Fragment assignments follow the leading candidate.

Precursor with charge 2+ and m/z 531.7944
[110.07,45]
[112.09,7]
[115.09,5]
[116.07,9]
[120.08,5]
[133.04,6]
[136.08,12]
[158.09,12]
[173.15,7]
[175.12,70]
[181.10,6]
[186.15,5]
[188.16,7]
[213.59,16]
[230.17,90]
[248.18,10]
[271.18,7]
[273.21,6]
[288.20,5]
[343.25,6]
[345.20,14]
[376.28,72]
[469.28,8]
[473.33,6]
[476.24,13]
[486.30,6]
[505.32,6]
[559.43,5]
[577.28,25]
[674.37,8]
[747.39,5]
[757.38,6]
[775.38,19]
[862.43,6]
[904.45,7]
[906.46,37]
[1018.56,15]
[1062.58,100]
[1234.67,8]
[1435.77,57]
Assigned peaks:
175.12 → y1 +R
288.20 → y2 +I
486.30 → y4 +PT
345.20 → b1 +[TMT6plex]-D
476.24 → b2 +M
577.28 → b3 +T
775.38 → b5 +PT
158.09 → y1-17
271.18 → y2-17
469.28 → y4-17
757.38 → b5-18
747.39 → a5
1062.58 → p
112.09 → R-17 immonium
230.17 → tag ion
Matches:
- [TMT6plex]-DMTPTIR: 98%
Modified residues: a TMT 6/10/11-plex tag on the N-terminus; Elemental formula: C42[13C]4H80N11[15N]O14S; Mass error: +0.0 ppm; Bond coverage: 5 of 6; From protein: Receptor-binding cancer antigen expressed on SiSo cells (EBAG9, O00559); Protein positions: 97-103; Observed mass: 1061.574 Da; Order taken from the database: P4-T5

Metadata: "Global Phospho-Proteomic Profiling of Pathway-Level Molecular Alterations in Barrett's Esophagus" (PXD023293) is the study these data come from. Sample origin: Homo sapiens. Sample conditions: material: esophageal biopsy; multiplexed: Barrett's esophagus, paired adjacent normal and non-Barrett's control biopsies. Proteins were subjected to digestion with trypsin. The peptides were measured on Q Exactive HF-X. Multiply charged fragments may be listed at their singly charged m/z, since the data were charge-deconvoluted.